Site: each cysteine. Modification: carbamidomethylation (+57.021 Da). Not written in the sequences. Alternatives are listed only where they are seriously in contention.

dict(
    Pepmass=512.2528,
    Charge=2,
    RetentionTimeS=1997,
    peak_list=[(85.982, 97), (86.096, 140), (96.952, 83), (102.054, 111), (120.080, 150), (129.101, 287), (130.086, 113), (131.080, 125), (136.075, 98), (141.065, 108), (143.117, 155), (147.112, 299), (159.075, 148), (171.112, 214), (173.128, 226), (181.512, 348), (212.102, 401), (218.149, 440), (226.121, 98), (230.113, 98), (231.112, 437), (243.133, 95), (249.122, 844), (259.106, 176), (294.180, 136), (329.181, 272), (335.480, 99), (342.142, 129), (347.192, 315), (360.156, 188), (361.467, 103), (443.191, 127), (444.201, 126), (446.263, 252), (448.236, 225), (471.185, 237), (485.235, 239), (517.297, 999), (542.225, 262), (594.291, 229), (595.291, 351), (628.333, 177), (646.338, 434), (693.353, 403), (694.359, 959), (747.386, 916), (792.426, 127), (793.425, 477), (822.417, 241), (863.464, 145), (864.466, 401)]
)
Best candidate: EFTEAVEAK
Estimated probability: 99%
Modified residues: none | Molecular formula: C45H70N10O17 | Cleavages seen: 7 of 8 | Protein's organism: Homo sapiens | Stretches of unproven order: E1-F2
Peak identities:
* 147.11 = y1
* 218.15 = y2
* 347.19 = y3
* 446.26 = y4
* 517.30 = y5
* 646.34 = y6
* 747.39 = y7
* 129.10 = y1-H2O
* 130.09 = y1-NH3
* 329.18 = y3-H2O
* 628.33 = y6-H2O
* 259.11 = b2-H2O
* 360.16 = b3-H2O
* 102.05 = a1
* 249.12 = a2
* 143.12 = AV-CO internal
* 171.11 = AV internal
* 120.08 = F immonium
Likely interfering peptide: GTAVVNGEFK (2+), giving b2 159.08, b3 230.11, y2 294.18, y5 594.29, y6 693.35, y7 792.43, y8 863.46

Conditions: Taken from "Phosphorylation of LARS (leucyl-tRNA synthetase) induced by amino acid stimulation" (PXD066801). Source species: Homo sapiens. Conditions of this sample: strain: HEK293T; material: cells; genotype: overexpression of FLAG-tagged LARS; extract: anti-FLAG affinity purification, in-gel digest of LARS band. Peptides were generated by digestion with trypsin. Instrument: Orbitrap Eclipse.